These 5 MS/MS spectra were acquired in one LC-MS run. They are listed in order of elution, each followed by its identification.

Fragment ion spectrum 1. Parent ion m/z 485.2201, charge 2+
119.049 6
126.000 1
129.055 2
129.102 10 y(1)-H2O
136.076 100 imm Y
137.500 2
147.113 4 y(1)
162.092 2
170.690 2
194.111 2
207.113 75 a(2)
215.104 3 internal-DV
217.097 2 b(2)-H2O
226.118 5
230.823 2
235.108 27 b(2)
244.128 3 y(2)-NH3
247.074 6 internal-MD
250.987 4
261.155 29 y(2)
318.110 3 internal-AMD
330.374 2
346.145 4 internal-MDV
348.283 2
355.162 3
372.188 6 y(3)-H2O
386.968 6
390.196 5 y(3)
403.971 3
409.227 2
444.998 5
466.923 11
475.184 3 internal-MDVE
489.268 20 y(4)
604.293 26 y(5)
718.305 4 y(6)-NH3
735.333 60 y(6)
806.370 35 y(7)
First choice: YAMDVENK
Reliability: high
Other candidates: none in contention
Monoisotopic mass: 968.4273 Da
Matched intensity: 87%
Taxon: Homo sapiens
Precursor neutral mass: 968.426 Da
Residues whose order the peaks leave open: none

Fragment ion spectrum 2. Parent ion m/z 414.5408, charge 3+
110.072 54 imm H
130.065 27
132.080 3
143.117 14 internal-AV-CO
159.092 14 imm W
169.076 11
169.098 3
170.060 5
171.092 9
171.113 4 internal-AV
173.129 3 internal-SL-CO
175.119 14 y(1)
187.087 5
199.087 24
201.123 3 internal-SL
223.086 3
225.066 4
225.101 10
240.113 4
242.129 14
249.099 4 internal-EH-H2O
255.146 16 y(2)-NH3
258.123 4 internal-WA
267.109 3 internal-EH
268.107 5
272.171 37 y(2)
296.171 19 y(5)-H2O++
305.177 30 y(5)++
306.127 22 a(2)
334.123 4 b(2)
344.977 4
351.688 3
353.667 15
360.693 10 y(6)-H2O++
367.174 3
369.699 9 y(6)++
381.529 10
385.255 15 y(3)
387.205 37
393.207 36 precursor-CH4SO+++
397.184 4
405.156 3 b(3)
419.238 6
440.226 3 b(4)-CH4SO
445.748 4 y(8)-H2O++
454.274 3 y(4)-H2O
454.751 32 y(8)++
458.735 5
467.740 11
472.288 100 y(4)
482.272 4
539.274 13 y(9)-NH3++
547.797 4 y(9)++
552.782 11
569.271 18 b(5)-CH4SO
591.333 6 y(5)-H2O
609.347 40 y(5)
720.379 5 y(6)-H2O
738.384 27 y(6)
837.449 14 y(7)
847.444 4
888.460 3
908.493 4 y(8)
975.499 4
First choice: M[Oxidation]WAVEHSLPR
Reliability: high
Other candidates: none in contention
Monoisotopic mass: 1240.6023 Da
Matched intensity: 70%
Taxon: Homo sapiens
Precursor neutral mass: 1240.601 Da
Residues whose order the peaks leave open: none

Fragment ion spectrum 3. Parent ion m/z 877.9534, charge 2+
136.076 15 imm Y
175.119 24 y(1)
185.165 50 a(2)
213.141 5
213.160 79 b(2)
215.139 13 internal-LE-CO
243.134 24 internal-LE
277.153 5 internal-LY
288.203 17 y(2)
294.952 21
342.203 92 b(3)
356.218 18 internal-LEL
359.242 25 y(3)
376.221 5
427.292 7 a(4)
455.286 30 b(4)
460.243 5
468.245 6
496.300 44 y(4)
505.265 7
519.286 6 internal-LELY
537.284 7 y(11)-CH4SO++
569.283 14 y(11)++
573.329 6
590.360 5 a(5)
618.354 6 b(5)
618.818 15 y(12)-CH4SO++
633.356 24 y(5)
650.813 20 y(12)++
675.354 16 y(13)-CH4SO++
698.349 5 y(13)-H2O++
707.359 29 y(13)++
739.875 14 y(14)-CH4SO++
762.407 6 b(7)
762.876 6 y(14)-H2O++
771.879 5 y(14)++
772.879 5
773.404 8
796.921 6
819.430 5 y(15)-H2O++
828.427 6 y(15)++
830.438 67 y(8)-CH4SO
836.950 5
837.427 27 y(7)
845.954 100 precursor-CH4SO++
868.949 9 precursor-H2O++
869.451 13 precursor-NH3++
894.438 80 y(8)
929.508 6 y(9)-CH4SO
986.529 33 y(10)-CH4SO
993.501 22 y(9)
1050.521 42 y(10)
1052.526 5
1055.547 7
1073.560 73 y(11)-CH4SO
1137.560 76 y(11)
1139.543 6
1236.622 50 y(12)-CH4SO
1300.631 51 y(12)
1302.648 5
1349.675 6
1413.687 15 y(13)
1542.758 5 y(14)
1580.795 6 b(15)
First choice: VLELYSGVGGM[Oxidation]HHALR
Reliability: high
Other candidates: none in contention
Monoisotopic mass: 1753.8934 Da
Matched intensity: 92%
Taxon: Homo sapiens
Precursor neutral mass: 1753.892 Da
Residues whose order the peaks leave open: G10-M11

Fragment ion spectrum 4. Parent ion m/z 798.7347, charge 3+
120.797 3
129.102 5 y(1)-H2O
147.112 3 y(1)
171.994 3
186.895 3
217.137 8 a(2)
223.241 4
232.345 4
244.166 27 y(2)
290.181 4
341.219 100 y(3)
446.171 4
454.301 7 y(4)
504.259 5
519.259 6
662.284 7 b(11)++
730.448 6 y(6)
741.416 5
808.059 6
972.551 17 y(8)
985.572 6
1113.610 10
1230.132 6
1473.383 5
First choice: MLKDFLEDDTDVNQYLLPPK
Reliability: fairly high
Other candidates: none in contention
Monoisotopic mass: 2393.1825 Da
Matched intensity: 71%
Taxon: Homo sapiens
Precursor neutral mass: 2393.182 Da
Residues whose order the peaks leave open: M1-D11, N13-Q14, Y15-L16

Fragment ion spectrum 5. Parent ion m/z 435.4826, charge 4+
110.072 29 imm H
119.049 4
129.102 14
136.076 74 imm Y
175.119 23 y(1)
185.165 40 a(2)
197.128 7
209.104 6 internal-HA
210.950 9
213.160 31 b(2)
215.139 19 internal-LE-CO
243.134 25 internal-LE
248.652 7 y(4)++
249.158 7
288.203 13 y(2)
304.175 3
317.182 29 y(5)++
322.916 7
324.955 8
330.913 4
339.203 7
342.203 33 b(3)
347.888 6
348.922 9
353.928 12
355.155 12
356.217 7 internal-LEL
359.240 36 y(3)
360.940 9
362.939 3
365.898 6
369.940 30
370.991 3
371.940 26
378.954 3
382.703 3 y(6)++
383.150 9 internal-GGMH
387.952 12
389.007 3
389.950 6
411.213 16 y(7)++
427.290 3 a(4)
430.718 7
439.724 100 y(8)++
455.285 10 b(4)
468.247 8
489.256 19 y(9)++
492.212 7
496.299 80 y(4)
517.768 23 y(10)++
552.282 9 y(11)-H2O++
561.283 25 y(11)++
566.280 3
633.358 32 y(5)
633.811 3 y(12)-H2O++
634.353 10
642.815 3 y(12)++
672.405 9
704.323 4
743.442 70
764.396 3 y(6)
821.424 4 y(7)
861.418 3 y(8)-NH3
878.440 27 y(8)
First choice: VLELYSGVGGMHHALR
Reliability: high
Other candidates: none in contention
Monoisotopic mass: 1737.8985 Da
Matched intensity: 69%
Taxon: Homo sapiens
Precursor neutral mass: 1737.901 Da
Residues whose order the peaks leave open: V1-L2

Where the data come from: Organism(s): Homo sapiens. The enzyme used for digestion was trypsin. Which fragmentation method? HCD.